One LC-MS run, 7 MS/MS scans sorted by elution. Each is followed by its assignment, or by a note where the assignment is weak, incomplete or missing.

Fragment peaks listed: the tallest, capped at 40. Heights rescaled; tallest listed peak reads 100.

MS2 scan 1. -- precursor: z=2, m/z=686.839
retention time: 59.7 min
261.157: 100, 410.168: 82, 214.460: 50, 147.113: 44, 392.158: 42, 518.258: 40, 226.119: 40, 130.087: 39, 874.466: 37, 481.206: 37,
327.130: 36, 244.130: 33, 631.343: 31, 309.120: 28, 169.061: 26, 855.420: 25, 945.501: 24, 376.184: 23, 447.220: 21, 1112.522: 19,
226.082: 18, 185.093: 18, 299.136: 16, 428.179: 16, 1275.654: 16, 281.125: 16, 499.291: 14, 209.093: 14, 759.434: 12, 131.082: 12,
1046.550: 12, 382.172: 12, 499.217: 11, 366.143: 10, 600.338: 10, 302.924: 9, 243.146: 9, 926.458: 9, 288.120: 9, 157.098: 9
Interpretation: AN(-nh3)GTTADKIAADNK
Confidence: moderate, 75%
Matched peaks:
261.157: 100 y2, 410.168: 82 b5-H2O, 214.460: 50 unknown, 147.113: 44 y1, 392.158: 42 unknown, 518.258: 40 y5, 226.119: 40 unknown, 130.087: 39 y1-NH3, 874.466: 37 y8, 481.206: 37 b6-H2O,
327.130: 36 b4, 244.130: 33 y2-NH3, 631.343: 31 y6, 309.120: 28 b4-H2O, 169.061: 26 b2, 855.420: 25 b9, 945.501: 24 y9, 376.184: 23 y3, 447.220: 21 y4, 1112.522: 19 b12,
226.082: 18 b3, 185.093: 18 unknown, 299.136: 16 a4, 428.179: 16 b5, 1275.654: 16 unknown, 281.125: 16 unknown, 499.291: 14 unknown, 209.093: 14 unknown, 759.434: 12 y7, 131.082: 12 unknown,
1046.550: 12 y10, 382.172: 12 unknown, 499.217: 11 b6, 366.143: 10 unknown, 600.338: 10 unknown, 302.924: 9 unknown, 243.146: 9 y2-H2O, 926.458: 9 b10, 288.120: 9 internal TAD, 157.098: 9 unknown

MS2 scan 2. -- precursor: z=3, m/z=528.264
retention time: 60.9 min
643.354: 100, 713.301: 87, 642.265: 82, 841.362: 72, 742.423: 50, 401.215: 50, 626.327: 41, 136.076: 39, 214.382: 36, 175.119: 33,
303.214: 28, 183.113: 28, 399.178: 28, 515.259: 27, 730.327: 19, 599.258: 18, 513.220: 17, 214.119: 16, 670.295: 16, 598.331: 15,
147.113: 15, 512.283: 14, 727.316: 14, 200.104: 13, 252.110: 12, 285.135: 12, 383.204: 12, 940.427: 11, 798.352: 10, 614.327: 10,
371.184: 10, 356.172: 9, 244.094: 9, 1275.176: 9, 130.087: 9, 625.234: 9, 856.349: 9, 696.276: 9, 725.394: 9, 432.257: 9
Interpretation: (carb)-AFHNEAQVNPERK
Confidence: strong, 90%
Matched peaks:
643.354: 100 y5, 713.301: 87 b6, 642.265: 82 b5, 841.362: 72 b7, 742.423: 50 y6, 401.215: 50 unknown, 626.327: 41 y5-NH3, 136.076: 39 unknown, 214.382: 36 unknown, 175.119: 33 unknown,
303.214: 28 y2, 183.113: 28 unknown, 399.178: 28 b3, 515.259: 27 unknown, 730.327: 19 unknown, 599.258: 18 unknown, 513.220: 17 b4, 214.119: 16 internal VN, 670.295: 16 unknown, 598.331: 15 unknown,
147.113: 15 y1, 512.283: 14 y4-NH3, 727.316: 14 unknown, 200.104: 13 internal AQ, 252.110: 12 internal HN, 285.135: 12 internal FH, 383.204: 12 internal PER, 940.427: 11 b8, 798.352: 10 unknown, 614.327: 10 unknown,
371.184: 10 a3, 356.172: 9 unknown, 244.094: 9 internal NE, 1275.176: 9 unknown, 130.087: 9 y1-NH3, 625.234: 9 b5-NH3, 856.349: 9 unknown, 696.276: 9 b6-NH3, 725.394: 9 y6-NH3, 432.257: 9 y3

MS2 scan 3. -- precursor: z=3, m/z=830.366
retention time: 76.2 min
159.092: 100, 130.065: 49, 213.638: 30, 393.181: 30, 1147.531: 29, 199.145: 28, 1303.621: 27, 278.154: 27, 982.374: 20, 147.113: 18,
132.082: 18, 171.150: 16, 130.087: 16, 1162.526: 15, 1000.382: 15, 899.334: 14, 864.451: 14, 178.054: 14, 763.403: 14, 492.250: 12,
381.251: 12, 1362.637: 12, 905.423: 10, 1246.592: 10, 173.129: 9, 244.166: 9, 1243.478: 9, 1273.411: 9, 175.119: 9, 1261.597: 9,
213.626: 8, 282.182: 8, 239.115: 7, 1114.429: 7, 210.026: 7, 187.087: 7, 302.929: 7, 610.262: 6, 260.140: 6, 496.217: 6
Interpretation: HTQENC(cam)ETWGVN(-nh3)GETGTLVDMK
Confidence: moderate, 70%
Matched peaks:
159.092: 100 imm W, 130.065: 49 unknown, 213.638: 30 unknown, 393.181: 30 y3, 1147.531: 29 y11, 199.145: 28 unknown, 1303.621: 27 y13, 278.154: 27 y2, 982.374: 20 b8-H2O, 147.113: 18 y1,
132.082: 18 unknown, 171.150: 16 unknown, 130.087: 16 y1-NH3, 1162.526: 15 unknown, 1000.382: 15 b8, 899.334: 14 b7, 864.451: 14 y8, 178.054: 14 unknown, 763.403: 14 y7, 492.250: 12 y4,
381.251: 12 unknown, 1362.637: 12 unknown, 905.423: 10 unknown, 1246.592: 10 y12, 173.129: 9 unknown, 244.166: 9 unknown, 1243.478: 9 b10, 1273.411: 9 unknown, 175.119: 9 unknown, 1261.597: 9 unknown,
213.626: 8 unknown, 282.182: 8 unknown, 239.115: 7 b2, 1114.429: 7 unknown, 210.026: 7 unknown, 187.087: 7 unknown, 302.929: 7 unknown, 610.262: 6 b5, 260.140: 6 unknown, 496.217: 6 b4

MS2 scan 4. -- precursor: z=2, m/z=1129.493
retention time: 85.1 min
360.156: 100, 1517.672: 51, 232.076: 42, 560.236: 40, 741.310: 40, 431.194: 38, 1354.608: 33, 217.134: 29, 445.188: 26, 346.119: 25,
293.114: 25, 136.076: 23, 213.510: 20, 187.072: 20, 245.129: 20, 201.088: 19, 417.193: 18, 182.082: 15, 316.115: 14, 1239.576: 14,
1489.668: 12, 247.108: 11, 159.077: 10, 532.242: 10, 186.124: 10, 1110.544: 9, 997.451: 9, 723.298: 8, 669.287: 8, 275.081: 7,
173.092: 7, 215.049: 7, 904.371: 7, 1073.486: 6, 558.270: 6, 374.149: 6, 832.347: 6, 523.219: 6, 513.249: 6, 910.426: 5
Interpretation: AC(cam)NVLQSSHLEDYPFN(deam)AEY
Confidence: strong, 95%
Matched peaks:
360.156: 100 internal PFN(deam), 1517.672: 51 b13, 232.076: 42 b2, 560.236: 40 internal PFN(deam)AE, 741.310: 40 y6, 431.194: 38 internal PFN(deam)A, 1354.608: 33 b12, 217.134: 29 internal PF-CO, 445.188: 26 b4, 346.119: 25 b3,
293.114: 25 y2-H2O, 136.076: 23 imm Y, 213.510: 20 unknown, 187.072: 20 internal N(deam)A, 245.129: 20 internal PF, 201.088: 19 internal AE, 417.193: 18 a4, 182.082: 15 y1, 316.115: 14 internal N(deam)AE, 1239.576: 14 b11,
1489.668: 12 a13, 247.108: 11 unknown, 159.077: 10 internal N(deam)A-CO, 532.242: 10 unknown, 186.124: 10 unknown, 1110.544: 9 b10, 997.451: 9 b9, 723.298: 8 y6-H2O, 669.287: 8 b12-NH3++, 275.081: 7 internal C(cam)N,
173.092: 7 internal AE-CO, 215.049: 7 unknown, 904.371: 7 y7, 1073.486: 6 unknown, 558.270: 6 b5, 374.149: 6 internal C(cam)NV, 832.347: 6 unknown, 523.219: 6 internal DYPF, 513.249: 6 unknown, 910.426: 5 unknown

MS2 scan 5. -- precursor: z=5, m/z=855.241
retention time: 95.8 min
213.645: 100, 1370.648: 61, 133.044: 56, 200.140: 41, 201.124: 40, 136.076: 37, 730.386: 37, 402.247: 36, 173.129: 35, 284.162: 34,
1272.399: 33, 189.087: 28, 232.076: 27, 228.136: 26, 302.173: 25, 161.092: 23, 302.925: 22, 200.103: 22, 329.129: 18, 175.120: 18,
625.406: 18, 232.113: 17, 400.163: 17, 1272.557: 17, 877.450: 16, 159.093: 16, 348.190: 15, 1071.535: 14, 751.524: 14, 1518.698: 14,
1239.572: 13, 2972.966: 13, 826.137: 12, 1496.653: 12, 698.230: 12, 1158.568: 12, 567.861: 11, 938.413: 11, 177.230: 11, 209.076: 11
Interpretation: TSIMSKQYGNEVFLAKLIAQAC(cam)VSIFPDSGHFNVDNIR with an M+2 precursor
Confidence: strong, 90%
Matched peaks:
213.645: 100 unknown, 1370.648: 61 y12, 133.044: 56 imm C(cam), 200.140: 41 unknown, 201.124: 40 unknown, 136.076: 37 imm Y, 730.386: 37 y6, 402.247: 36 y3, 173.129: 35 unknown, 284.162: 34 b3-H2O,
1272.399: 33 unknown, 189.087: 28 b2, 232.076: 27 unknown, 228.136: 26 unknown, 302.173: 25 b3, 161.092: 23 a2, 302.925: 22 unknown, 200.103: 22 unknown, 329.129: 18 unknown, 175.120: 18 y1,
625.406: 18 unknown, 232.113: 17 unknown, 400.163: 17 unknown, 1272.557: 17 unknown, 877.450: 16 y7, 159.093: 16 unknown, 348.190: 15 internal SIF, 1071.535: 14 y9, 751.524: 14 unknown, 1518.698: 14 unknown,
1239.572: 13 b11, 2972.966: 13 unknown, 826.137: 12 unknown, 1496.653: 12 unknown, 698.230: 12 unknown, 1158.568: 12 y10, 567.861: 11 unknown, 938.413: 11 unknown, 177.230: 11 unknown, 209.076: 11 unknown

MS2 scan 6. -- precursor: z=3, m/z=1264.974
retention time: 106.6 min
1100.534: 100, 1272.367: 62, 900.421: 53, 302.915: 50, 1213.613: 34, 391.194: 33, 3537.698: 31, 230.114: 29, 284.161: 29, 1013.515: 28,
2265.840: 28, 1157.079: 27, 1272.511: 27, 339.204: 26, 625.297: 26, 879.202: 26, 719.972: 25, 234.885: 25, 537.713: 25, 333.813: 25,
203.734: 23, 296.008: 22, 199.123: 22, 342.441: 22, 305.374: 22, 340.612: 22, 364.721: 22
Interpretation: TQSTFEGFAQSPLQIPVSPSSSSTLLSLFQSFSER with an M+2 precursor
Confidence: weak, 60%
Matched peaks:
1100.534: 100 y9, 1272.367: 62 unknown, 900.421: 53 y7, 302.915: 50 unknown, 1213.613: 34 y10, 391.194: 33 y3, 3537.698: 31 unknown, 230.114: 29 b2, 284.161: 29 internal PVS, 1013.515: 28 y8,
2265.840: 28 unknown, 1157.079: 27 unknown, 1272.511: 27 unknown, 339.204: 26 internal PLQ, 625.297: 26 y5, 879.202: 26 unknown, 719.972: 25 unknown, 234.885: 25 unknown, 537.713: 25 unknown, 333.813: 25 unknown,
203.734: 23 unknown, 296.008: 22 unknown, 199.123: 22 unknown, 342.441: 22 unknown, 305.374: 22 unknown, 340.612: 22 unknown, 364.721: 22 unknown

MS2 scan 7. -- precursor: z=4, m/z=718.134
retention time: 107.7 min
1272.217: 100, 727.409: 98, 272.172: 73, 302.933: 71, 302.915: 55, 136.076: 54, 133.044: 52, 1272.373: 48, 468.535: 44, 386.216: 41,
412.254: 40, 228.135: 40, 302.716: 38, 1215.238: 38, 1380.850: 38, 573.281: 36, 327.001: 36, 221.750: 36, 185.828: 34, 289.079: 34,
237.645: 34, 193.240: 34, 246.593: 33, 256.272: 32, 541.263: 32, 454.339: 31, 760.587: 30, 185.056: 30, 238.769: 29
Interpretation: unidentified

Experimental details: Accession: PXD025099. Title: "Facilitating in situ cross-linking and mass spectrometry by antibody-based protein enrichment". Species sampled: Homo sapiens. Experimental condition: material: cells; treatment: in situ cross-linking with DSS; extract: anti-CCT antibody immunoprecipitation. Peptides were generated by digestion with trypsin. The peptide ions were fragmented by HCD; the mass spectrometer was Q Exactive HF.